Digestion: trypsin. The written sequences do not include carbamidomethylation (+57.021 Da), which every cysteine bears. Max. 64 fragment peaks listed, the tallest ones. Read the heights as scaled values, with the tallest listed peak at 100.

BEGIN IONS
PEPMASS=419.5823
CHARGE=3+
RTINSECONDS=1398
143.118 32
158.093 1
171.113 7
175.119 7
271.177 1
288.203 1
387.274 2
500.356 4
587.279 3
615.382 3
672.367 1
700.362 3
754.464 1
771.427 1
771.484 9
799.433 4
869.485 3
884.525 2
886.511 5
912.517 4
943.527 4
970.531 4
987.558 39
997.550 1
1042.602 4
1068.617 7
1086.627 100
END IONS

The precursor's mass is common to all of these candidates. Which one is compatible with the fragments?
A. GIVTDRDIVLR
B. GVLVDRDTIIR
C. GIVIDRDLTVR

A.

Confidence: very strong, 99%
Annotated peaks: y1 (175.119) | y2 (288.203) | y3 (387.274) | y4 (500.356) | y5 (615.382) | y6 (771.484) | y7 (886.511) | y8 (987.558) | y9 (1086.627) | b2 (171.113) | y1-NH3 (158.093) | y2-NH3 (271.177) | y6-NH3 (754.464) | y7-NH3 (869.485) | y8-NH3 (970.531) | y9-H2O (1068.617) | a2 (143.118)